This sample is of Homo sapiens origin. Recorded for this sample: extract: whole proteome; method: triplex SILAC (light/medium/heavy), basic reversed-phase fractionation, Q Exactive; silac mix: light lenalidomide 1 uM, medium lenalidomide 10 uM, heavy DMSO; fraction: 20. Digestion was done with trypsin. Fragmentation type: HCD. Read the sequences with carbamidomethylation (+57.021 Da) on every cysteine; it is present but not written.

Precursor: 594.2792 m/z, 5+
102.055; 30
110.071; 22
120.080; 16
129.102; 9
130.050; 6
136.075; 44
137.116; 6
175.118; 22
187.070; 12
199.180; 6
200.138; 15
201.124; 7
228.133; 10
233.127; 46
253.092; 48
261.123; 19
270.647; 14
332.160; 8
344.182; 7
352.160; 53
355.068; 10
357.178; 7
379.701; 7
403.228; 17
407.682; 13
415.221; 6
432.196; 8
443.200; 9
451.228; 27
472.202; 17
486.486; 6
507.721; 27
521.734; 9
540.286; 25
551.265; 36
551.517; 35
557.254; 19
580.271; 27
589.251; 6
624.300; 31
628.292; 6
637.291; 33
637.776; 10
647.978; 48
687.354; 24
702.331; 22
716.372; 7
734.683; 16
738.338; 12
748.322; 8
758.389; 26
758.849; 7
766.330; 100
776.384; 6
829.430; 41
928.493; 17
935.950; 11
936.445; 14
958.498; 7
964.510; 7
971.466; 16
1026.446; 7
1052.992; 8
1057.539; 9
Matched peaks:
- y1, 175.118
- y3, 403.228
- y4, 540.286
- y4²⁺, 270.647
- y5, 687.354
- y5²⁺, 344.182
- y6, 758.389
- y6²⁺, 379.701
- y7, 829.430
- y7²⁺, 415.221
- y8, 928.493
- y9, 1057.539
- y16²⁺, 935.950
- y16³⁺, 624.300
- y17²⁺, 971.466
- y17³⁺, 647.978
- y18²⁺, 1052.992
- y18³⁺, 702.331
- y19³⁺, 734.683
- b2, 253.092
- b3, 352.160
- b4, 451.228
- b5, 580.271
- b6, 637.291
- b7, 766.330
- b8²⁺, 432.196
- b9, 1026.446
- b7-H2O, 748.322
- a7, 738.338
- internal EG, 187.070
- internal PY-CO, 233.127
- internal PY, 261.123
- internal PYA, 332.160
- E immonium, 102.055
- H immonium, 110.071
- F immonium, 120.080
- Y immonium, 136.075
- y16²⁺ M+1, 936.445
Call: DHVVEGEPYAGYDRHNAEVAAFHLDR (confidence 99%)
Mods: none; Calculated monoisotopic mass: 2966.3696 Da; Explained intensity: 75%; Backbone bonds with an ion: 17 of 25; From protein: Glycosaminoglycan xylosylkinase (FAM20B, O75063); Precursor neutral mass: 2966.360 Da